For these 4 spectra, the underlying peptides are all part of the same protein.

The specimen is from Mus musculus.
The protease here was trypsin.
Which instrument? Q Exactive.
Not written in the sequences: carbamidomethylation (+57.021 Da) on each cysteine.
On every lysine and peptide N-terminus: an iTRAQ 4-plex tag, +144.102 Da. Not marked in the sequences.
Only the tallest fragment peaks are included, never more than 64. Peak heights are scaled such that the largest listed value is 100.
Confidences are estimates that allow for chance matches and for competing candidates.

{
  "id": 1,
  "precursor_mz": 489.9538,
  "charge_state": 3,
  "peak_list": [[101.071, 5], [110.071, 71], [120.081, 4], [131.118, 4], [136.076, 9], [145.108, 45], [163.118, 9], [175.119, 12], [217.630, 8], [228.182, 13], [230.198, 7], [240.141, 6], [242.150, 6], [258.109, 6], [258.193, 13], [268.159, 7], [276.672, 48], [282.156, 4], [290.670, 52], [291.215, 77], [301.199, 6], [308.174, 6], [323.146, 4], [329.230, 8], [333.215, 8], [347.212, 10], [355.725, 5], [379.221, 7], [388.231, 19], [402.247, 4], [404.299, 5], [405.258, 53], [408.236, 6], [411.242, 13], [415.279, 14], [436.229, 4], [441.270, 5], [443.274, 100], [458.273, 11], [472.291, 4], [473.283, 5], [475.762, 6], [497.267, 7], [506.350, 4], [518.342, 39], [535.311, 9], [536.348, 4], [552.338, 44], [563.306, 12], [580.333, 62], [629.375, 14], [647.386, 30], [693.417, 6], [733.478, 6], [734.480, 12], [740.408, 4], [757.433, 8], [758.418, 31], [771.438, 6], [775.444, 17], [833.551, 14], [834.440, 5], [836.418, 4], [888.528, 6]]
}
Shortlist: {"IANHLQELNK": 0.99}
Fragment annotation: 101.07 -> imm(Q), 110.07 -> imm(H), 145.11 -> tag ion, 230.20 -> a1, 242.15 -> internal-LQ, 258.11 -> internal-QE, 258.19 -> b1, 282.16 -> b4-NH3++, 290.67 -> b4++, 291.22 -> y1, 323.15 -> internal-ANH, 329.23 -> b2, 347.21 -> b5++, 379.22 -> y5-H2O++, 405.26 -> y2, 411.24 -> b6++, 415.28 -> a3, 436.23 -> internal-ANHL, 443.27 -> b3, 475.76 -> b7++, 518.34 -> y3, 552.34 -> a4, 563.31 -> b4-NH3, 580.33 -> b4, 629.38 -> y4-H2O, 647.39 -> y4, 693.42 -> b5, 757.43 -> y5-H2O, 758.42 -> y5-NH3, 775.44 -> y5, 888.53 -> y6

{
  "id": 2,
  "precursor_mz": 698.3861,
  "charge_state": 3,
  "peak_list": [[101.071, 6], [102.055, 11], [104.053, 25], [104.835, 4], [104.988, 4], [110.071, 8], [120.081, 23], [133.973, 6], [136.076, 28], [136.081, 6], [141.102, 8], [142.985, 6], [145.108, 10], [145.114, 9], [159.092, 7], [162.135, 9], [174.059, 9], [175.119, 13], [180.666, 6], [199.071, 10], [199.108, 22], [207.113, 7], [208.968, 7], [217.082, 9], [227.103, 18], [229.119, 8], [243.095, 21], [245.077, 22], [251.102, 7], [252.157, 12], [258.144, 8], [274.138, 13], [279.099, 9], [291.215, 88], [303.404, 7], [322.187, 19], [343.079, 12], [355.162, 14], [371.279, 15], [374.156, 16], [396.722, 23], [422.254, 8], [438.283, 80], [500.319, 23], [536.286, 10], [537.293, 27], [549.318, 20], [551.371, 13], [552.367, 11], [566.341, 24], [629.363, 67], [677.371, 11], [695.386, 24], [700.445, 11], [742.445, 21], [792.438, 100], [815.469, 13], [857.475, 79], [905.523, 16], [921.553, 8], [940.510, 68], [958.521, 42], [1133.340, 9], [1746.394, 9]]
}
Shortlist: {"ILEEIDTMVLPEQFK": 0.99}
Fragment annotation: 101.07 -> imm(Q), 102.06 -> imm(E), 104.05 -> imm(M), 120.08 -> imm(F), 145.11 -> tag ion, 199.07 -> internal-DT-H2O, 199.11 -> internal-PE-CO, 217.08 -> internal-DT, 227.10 -> internal-PE, 229.12 -> internal-ID, 291.22 -> y1, 355.16 -> internal-PEQ, 371.28 -> b2, 396.72 -> y5++, 438.28 -> y2, 500.32 -> b3, 549.32 -> y3-NH3, 566.34 -> y3, 629.36 -> b4, 677.37 -> y4-H2O, 695.39 -> y4, 742.45 -> b5, 792.44 -> y5, 857.48 -> b6, 905.52 -> y6, 940.51 -> b7-H2O, 958.52 -> b7

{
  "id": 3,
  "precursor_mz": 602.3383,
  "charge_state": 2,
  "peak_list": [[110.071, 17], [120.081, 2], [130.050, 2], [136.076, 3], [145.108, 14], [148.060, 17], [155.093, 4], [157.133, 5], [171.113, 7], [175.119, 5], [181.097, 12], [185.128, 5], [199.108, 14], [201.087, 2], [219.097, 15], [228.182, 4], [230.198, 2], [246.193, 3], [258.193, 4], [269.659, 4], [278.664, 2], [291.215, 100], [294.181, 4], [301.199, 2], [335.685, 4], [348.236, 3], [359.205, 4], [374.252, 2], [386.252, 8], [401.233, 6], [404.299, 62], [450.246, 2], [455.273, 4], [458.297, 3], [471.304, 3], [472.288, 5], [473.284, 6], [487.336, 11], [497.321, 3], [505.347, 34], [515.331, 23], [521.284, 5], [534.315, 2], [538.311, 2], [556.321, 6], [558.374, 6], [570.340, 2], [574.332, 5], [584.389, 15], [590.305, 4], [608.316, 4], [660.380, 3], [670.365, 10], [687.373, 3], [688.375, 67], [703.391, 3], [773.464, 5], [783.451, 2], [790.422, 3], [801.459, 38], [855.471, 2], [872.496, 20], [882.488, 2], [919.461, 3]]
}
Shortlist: {"LQSTNLALAE": 0.99}
Fragment annotation: 130.05 -> y1-H2O, 145.11 -> tag ion, 148.06 -> y1, 201.09 -> y2-H2O, 219.10 -> y2, 230.20 -> a1, 258.19 -> b1, 386.25 -> b2, 455.27 -> b3-H2O, 473.28 -> b3, 556.32 -> b4-H2O, 574.33 -> b4, 660.38 -> a5, 670.37 -> b5-H2O, 688.38 -> b5, 773.46 -> a6, 783.45 -> b6-H2O, 801.46 -> b6, 855.47 -> b7-NH3, 872.50 -> b7

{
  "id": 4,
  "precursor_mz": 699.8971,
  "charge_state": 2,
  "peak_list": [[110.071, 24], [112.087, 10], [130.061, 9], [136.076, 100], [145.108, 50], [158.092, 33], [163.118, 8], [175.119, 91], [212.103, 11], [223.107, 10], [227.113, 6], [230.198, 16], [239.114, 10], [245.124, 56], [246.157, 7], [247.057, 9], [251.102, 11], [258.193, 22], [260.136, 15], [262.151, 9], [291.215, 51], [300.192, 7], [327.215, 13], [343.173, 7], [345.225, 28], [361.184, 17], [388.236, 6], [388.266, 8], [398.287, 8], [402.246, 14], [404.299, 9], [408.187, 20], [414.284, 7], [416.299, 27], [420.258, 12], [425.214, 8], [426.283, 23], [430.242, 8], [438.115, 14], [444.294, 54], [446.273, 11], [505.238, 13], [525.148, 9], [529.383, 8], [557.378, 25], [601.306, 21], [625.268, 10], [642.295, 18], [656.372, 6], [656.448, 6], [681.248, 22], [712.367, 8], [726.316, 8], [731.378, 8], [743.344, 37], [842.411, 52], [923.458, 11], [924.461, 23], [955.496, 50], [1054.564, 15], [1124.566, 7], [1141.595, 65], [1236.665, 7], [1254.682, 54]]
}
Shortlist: {"LSVIVTHSNER": 0.99}
Fragment annotation: 110.07 -> imm(H), 112.09 -> imm(R-NH3), 145.11 -> tag ion, 158.09 -> y1-NH3, 175.12 -> y1, 230.20 -> a1, 239.11 -> internal-TH, 258.19 -> b1, 300.19 -> internal-SVI, 327.22 -> b2-H2O, 345.23 -> b2, 416.30 -> a3, 425.21 -> internal-VTHS, 426.28 -> b3-H2O, 444.29 -> b3, 505.24 -> y4, 529.38 -> a4, 557.38 -> b4, 625.27 -> y5-NH3, 642.30 -> y5, 656.45 -> b5, 726.32 -> y6-NH3, 743.34 -> y6, 842.41 -> y7, 955.50 -> y8, 1054.56 -> y9, 1124.57 -> y10-NH3, 1141.60 -> y10

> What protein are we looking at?
BAG family molecular chaperone regulator 1 (Bag1, Q60739).

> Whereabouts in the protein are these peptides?
LSVIVTHSNER (154-164), IANHLQELNK (253-262), ILEEIDTMVLPEQFK (298-312), LQSTNLALAE (346-355).

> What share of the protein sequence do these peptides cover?
46 of the 355 residues, or 13%.